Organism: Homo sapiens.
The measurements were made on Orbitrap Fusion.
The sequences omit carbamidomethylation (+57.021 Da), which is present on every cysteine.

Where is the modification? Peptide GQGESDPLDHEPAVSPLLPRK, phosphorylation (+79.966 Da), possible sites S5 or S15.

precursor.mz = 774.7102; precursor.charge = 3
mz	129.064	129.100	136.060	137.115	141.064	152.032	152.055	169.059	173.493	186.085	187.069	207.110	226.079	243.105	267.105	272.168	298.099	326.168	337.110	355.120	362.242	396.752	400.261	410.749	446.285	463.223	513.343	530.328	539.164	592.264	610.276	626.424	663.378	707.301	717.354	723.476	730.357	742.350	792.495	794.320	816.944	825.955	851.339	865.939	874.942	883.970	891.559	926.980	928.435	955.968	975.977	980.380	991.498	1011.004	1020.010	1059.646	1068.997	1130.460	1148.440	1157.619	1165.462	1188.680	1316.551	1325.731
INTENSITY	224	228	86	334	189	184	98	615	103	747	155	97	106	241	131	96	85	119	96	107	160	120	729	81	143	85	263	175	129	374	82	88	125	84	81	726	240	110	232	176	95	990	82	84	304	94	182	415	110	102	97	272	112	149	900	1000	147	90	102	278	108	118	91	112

Modification at S15 explains y15^2 at 874.942, y10 at 1157.619 and b11 at 1165.462; modification at S5 does not. The site is S15, that is, GQGESDPLDHEPAVS(+79.97)PLLPRK.

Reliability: high
Marked peaks:
129.10,y1-H2O
169.06,b2-NH3
186.09,b2
187.07,int(GE)
226.08,b3-NH3
243.11,b3
267.11,int(HE)
326.17,int(DPL)
355.12,b4-NH3
362.24,y6^2
396.75,y7-H3PO4^2
400.26,y3
446.29,y8-H3PO4^2
463.22,int(PLDH)
513.34,y4
530.33,y10-H3PO4^2
592.26,int(PLDHE)
626.42,y5
663.38,y12-H3PO4^2
723.48,y6
792.50,y7-H3PO4
825.96,y15-H3PO4^2
865.94,y15-H2O^2
874.94,y15^2
891.56,y8-H3PO4
926.98,y17-H3PO4^2
975.98,y17^2
991.50,y18-H3PO4^2
1020.01,y19-H3PO4^2
1059.65,y10-H3PO4
1069.00,y19^2
1148.44,b11-NH3
1157.62,y10
1165.46,b11
1188.68,y11-H3PO4
1325.73,y12-H3PO4